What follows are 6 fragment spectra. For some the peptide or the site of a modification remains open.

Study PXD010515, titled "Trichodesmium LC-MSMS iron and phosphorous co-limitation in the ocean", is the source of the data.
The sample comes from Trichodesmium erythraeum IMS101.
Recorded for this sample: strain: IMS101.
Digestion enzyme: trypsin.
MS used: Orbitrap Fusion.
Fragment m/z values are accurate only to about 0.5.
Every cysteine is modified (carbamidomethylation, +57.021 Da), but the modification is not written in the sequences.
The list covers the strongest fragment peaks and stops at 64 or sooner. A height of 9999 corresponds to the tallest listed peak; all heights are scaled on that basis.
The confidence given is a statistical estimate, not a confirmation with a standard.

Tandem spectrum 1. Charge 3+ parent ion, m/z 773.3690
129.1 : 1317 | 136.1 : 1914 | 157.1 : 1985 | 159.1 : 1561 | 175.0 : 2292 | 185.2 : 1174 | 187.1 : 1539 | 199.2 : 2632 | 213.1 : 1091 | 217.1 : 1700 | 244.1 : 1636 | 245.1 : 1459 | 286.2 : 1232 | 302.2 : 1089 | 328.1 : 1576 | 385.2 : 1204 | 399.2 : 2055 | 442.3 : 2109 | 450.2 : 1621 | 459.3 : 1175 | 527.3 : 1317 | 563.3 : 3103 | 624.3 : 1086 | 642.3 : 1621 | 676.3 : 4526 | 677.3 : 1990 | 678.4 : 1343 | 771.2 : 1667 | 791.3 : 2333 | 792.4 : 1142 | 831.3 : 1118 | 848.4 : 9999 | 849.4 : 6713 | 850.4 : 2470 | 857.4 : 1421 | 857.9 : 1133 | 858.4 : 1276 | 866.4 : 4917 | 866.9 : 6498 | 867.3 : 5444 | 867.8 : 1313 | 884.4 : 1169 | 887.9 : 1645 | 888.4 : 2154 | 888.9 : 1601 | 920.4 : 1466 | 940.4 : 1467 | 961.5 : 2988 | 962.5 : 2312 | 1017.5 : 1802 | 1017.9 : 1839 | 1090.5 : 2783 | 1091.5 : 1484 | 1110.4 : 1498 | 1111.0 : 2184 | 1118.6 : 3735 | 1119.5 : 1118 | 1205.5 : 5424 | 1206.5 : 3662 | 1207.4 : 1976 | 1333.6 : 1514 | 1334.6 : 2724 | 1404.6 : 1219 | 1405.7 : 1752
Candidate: VGEGPFPTEAKDEIGDLLCDR
Conf.: near certain, 99%
Elemental formula: C99H156N26O36S; Taxon: Trichodesmium erythraeum; Observed mass: 2317.085 Da
Fragment annotation: y7 at 848.4, y7 M+1 at 849.4, y15^2 at 866.9, y10 at 1205.5, y5 at 676.3, y10 M+1 at 1206.5, y4 at 563.3, y8 at 961.5, y9 at 1090.5, y6 at 791.3, y8 M+1 at 962.5, y1 at 175.0, y5 M+1 at 677.3, b2 at 157.1, y3 at 450.2, y11 at 1333.6, y20^2 at 1110.4, y9 M+1 at 1091.5, y16^2 at 940.4, y15-18^2 at 857.4, a2 at 129.1, b3 at 286.2, y12 at 1404.6, y6 M+1 at 792.4, y7-17 at 831.3

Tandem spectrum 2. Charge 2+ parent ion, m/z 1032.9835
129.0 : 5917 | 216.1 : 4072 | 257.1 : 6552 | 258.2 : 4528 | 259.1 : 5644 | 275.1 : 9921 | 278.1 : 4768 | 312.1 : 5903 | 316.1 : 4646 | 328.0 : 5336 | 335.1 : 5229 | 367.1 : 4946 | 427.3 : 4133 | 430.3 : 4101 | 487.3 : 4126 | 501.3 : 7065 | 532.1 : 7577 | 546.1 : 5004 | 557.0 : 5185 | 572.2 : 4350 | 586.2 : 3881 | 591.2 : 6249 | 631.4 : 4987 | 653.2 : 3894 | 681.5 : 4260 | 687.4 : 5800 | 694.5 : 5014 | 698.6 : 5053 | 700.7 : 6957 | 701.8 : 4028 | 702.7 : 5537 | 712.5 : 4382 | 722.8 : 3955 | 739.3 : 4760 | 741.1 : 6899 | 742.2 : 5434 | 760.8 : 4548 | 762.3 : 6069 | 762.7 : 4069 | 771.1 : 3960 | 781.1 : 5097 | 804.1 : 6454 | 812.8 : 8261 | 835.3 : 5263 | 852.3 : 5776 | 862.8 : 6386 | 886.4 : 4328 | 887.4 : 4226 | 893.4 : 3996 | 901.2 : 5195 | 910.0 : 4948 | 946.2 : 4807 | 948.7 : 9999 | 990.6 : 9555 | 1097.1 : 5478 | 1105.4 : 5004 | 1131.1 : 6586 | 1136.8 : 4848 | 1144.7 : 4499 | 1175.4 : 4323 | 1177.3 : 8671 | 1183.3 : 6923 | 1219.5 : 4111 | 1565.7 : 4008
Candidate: VSKWEEEEEDTSEVIQK
Conf.: very likely, 90%
Elemental formula: C88H137N21O36; Taxon: Trichodesmium erythraeum; Observed mass: 2063.952 Da
Fragment annotation: y2 at 275.1, y10 at 1177.3, b4 at 501.3, y2-18 at 257.1, y7 at 804.1, y1-18 at 129.0, y4 at 487.3

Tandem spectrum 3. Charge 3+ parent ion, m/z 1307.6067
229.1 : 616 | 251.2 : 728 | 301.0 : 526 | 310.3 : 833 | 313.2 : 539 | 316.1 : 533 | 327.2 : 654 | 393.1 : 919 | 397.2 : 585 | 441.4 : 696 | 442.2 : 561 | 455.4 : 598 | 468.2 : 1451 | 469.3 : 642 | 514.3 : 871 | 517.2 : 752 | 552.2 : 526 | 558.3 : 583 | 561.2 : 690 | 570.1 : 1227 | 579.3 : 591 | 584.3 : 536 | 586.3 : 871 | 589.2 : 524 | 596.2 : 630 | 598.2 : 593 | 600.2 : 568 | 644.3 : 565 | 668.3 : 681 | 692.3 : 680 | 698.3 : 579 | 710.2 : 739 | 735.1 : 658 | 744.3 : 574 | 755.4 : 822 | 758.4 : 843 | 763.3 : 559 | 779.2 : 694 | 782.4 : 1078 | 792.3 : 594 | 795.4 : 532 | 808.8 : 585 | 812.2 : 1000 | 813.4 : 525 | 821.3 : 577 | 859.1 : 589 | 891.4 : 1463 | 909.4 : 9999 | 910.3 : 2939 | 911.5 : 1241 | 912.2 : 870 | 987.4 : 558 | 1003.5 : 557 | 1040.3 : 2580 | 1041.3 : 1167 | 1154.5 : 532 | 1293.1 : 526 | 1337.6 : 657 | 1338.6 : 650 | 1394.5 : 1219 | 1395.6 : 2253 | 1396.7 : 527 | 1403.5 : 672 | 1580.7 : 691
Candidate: TKDLESTGLGFM(+15.99)GMGVSGGEEGALWGPSLMPGGTEASYK
Conf.: toss-up, 55%
Other contenders: TKDLESTGLGFMGM(+15.99)GVSGGEEGALWGPSLMPGGTEASYK (long shot, 35%)
Taxon: Trichodesmium erythraeum; Observed mass: 3919.798 Da
Fragment annotation (first sequence): y9 at 909.4, y9 M+1 at 910.3, y10 or y20^2 at 1040.3, y9-18 at 891.4, y4 at 468.2, b5-17 at 570.1, y14 at 1394.5, y8 at 812.2, b7-17 at 758.4, y2 at 310.3, y7 at 755.4, y15 at 1580.7, y13 at 1337.6, b3-18 at 327.2, y13 M+1 at 1338.6, y9^2 at 455.4, y5-18 at 579.3, y3 at 397.2, y6 at 698.3, y8-17 at 795.4, y8 M+1 at 813.4

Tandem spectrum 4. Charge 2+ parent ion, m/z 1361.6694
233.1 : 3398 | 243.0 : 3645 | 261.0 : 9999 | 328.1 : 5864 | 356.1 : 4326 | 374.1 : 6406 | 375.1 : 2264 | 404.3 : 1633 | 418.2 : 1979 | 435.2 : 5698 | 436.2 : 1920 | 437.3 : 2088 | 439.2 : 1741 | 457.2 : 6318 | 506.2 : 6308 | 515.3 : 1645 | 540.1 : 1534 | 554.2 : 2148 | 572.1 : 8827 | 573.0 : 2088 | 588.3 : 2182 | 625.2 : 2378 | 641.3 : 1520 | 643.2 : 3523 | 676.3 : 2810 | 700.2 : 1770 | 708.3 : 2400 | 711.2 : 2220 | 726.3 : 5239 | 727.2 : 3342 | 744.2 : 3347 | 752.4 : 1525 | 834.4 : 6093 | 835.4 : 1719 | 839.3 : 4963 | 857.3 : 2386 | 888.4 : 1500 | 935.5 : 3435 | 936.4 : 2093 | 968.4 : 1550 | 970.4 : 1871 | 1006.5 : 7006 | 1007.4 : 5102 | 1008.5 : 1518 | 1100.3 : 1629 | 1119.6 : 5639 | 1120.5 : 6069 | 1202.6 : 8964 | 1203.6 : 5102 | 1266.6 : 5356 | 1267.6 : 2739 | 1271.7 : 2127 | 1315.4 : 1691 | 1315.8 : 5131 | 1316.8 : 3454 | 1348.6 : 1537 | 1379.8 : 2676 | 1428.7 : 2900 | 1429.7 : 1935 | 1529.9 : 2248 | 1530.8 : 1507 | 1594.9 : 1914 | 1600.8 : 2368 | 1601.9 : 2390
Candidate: EMLLPDDEDATIIM(+15.99)IATGTGIAPYR
Conf.: very likely, 90%
Elemental formula: C118H192N28O41S2; Taxon: Trichodesmium erythraeum; Observed mass: 2721.324 Da
Fragment annotation: b2 at 261.0, y10 at 1006.5, b3 at 374.1, y4 at 506.2, y8 at 834.4, y3 at 435.2, y11 at 1119.6, y12 at 1266.6, y10 M+1 at 1007.4, b3-18 at 356.1, b2-18 at 243.0, y9 at 935.5, a2 at 233.1, y6 at 676.3, y12 M+1 at 1267.6, y13 at 1379.8, b3 M+1 at 375.1, y9 M+1 at 936.4, y3-17 at 418.2, y3 M+1 at 436.2, y8 M+1 at 835.4

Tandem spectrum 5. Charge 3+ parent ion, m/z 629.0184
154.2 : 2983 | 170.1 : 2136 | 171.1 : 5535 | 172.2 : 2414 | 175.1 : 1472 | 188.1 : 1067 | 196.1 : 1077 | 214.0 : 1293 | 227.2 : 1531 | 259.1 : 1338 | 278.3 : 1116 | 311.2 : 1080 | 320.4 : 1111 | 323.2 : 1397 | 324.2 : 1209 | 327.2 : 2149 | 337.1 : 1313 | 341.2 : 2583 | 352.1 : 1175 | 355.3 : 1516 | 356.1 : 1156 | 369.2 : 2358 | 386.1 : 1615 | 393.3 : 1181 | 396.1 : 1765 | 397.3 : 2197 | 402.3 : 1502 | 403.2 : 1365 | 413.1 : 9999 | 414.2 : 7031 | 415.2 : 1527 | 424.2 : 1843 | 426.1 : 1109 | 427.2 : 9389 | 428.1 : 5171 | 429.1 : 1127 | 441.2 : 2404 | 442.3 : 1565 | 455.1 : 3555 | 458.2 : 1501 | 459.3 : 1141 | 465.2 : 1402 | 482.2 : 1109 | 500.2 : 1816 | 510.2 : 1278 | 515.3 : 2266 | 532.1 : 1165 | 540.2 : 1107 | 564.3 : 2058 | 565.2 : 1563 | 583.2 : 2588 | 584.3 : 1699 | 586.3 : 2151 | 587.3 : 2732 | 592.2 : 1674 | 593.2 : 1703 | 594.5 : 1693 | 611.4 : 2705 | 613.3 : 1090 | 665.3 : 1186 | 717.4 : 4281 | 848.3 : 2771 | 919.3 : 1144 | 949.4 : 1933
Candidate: QLSGNPLLLTMMAILNR
Conf.: near certain, 99%
Elemental formula: C82H145N23O23S2; Observed mass: 1884.033 Da
Fragment annotation: y6 at 717.4, y7 at 848.3, b4-17 at 369.2, y4 at 515.3, y5 at 586.3, y8 at 949.4, b5 at 500.2, b4 at 386.1, y3 at 402.3, y1 at 175.1, b5-18 at 482.2

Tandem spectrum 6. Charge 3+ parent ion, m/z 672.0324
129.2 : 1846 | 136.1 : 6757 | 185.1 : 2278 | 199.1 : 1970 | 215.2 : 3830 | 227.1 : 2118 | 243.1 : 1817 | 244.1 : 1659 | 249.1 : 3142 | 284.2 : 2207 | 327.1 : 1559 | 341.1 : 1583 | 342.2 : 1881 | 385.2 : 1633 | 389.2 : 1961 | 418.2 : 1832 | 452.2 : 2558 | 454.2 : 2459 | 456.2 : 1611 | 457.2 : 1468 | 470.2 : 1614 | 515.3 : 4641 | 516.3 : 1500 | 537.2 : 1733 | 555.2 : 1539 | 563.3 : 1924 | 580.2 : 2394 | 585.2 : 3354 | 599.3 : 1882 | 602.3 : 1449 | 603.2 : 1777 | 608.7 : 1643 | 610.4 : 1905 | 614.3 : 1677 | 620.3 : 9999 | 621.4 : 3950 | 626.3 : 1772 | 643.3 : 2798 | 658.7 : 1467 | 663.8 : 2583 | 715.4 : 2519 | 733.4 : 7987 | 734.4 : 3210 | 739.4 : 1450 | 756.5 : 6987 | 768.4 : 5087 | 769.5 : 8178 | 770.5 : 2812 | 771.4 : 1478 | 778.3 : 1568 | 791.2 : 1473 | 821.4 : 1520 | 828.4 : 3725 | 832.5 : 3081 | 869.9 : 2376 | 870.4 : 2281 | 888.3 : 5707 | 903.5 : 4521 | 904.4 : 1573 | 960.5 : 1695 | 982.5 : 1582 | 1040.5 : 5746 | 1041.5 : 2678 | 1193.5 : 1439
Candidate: DKQLETLPEGAVIGTSSLR
Conf.: near certain, 99%
Elemental formula: C86H148N24O31; Taxon: Trichodesmium erythraeum; Observed mass: 2013.075 Da
Fragment annotation: y6 at 620.3, y7 at 733.4, y9 at 903.5, y6 M+1 at 621.4, b7 at 828.4, y7 M+1 at 734.4, y8 at 832.5, y9^2 at 452.2, b6 at 715.4, b2-17 at 227.1, y5 at 563.3, b4^2 at 243.1, y10 at 960.5, b5 at 614.3, y9 M+1 at 904.4, y6-18 at 602.3